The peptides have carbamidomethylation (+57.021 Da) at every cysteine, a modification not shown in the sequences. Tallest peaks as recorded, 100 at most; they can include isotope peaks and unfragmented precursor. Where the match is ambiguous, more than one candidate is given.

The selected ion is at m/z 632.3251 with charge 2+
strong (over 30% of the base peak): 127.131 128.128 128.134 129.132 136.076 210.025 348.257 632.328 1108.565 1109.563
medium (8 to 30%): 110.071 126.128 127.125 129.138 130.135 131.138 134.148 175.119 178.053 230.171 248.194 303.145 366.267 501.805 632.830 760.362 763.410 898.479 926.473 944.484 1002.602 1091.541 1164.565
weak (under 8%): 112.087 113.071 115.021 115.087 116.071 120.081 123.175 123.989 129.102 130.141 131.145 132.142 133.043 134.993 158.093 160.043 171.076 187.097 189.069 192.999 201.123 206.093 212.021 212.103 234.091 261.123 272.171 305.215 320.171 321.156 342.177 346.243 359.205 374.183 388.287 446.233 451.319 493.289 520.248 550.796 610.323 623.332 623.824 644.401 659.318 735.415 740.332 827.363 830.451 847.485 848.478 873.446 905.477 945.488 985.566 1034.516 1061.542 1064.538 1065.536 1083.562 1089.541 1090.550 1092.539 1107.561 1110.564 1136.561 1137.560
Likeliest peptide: YRAITSAYYR (prob. 90%)
Chemical formula: C58H86N16O16; Monoisotopic mass: 1262.6408 Da; Precursor mass error: -4.1 ppm; Matched intensity: 26%; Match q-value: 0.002; Measured neutral mass: 1262.636 Da; Order not fixed by the main ion series: S6-A7
Assignments: 632.328 precursor++; 136.076 imm(Y); 175.119 y1; 632.830 precursor++ M+1; 944.484 y8; 303.145 b2-NH3; 760.362 y6; 926.473 b8; 763.410 b7; 898.479 a8; 1061.542 a9; 873.446 y7; 158.093 y1-NH3; 112.087 imm(R-NH3); 321.156 y2-NH3; 1083.562 y9-NH3; 735.415 a7; 374.183 b3-NH3; 1090.550 b9 M+1; 659.318 y5; 320.171 b2; 1089.541 b9; 550.796 y9++; 945.488 y8 M+1

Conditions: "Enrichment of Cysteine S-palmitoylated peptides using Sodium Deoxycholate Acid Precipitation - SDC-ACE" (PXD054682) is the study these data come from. The study's record names Acyrthosiphon pisum and Mus musculus. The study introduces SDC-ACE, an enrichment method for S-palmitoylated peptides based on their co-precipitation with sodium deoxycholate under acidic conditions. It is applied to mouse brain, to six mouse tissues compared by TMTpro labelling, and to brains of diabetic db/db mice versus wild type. Conditions of this sample: material: tissue membrane protein fraction (pooled TMT mix of six tissues); tmt channels: kidney, heart, brain, liver, brown adipose tissue, white adipose tissue (2 replicates each), tissue mixture; extract: SDC-ACE enriched de-palmitoylated peptides; method: TMTpro labelling, high pH RP fractionation, Orbitrap Exploris 480, HCD; fraction: high pH fraction 02. Cleaved with trypsin. Fragmentation: HCD.